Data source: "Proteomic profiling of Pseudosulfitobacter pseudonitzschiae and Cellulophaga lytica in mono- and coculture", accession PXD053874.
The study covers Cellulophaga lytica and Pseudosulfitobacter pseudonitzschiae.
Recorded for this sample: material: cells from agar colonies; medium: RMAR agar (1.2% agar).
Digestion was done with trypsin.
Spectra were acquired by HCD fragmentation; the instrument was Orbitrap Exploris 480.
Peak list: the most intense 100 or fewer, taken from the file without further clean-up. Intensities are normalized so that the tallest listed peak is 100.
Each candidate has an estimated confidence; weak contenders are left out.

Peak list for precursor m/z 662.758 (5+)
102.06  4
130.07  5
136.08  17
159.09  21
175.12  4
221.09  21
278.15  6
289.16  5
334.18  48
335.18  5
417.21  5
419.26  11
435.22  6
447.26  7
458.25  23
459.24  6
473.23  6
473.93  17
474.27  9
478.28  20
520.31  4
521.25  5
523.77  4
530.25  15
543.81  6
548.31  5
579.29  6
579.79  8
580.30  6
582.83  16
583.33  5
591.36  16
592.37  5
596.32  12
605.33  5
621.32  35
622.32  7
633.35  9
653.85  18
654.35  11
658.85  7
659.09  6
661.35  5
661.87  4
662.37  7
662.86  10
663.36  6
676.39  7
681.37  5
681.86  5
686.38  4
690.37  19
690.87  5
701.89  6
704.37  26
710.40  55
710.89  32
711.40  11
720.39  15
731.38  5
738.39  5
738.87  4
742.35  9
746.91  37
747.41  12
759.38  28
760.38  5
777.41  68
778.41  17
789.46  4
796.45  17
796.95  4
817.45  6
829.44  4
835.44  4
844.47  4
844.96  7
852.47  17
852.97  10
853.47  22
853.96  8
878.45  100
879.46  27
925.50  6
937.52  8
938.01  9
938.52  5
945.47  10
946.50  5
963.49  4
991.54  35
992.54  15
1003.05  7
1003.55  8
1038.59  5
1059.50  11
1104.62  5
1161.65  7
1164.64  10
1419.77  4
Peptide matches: {"HVAGLIEDGATLQMGIGNIPNAVLSNLGNHKR": "90%"}
Share of listed intensity explained: 23%; Cleavages seen: 11 of 31; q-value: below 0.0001; From protein: Acetyl-CoA hydrolase/transferase (Celly_2056, F0REA3); Taxon: Cellulophaga lytica; Precursor neutral mass: 3308.754 Da; Order not shown by the fragments: H1-L5, E7-D8, G9-A10, T11-Q13, G15-I16, G17-I19, P20-V23, S25-K31
Peaks accounted for:
710.40  y13++
710.89  y13++ isotope
478.28  b5
473.93  y13+++
852.47  y16++
591.36  b6
711.40  y13++ 2nd isotope
852.97  y16++ isotope
945.47  b10-H2O
474.27  y13+++ isotope
938.01  y18++ isotope
937.52  y18++
1003.55  y19++ isotope
1003.05  y19++
701.89  y13-NH3++
925.50  y8
592.37  b6 isotope
938.52  y18++ 2nd isotope
1038.59  y9
835.44  b8
175.12  y1
523.77  b11-H2O++
102.06  imm(E)
963.49  b10
1419.77  y13
738.87  b15-NH3++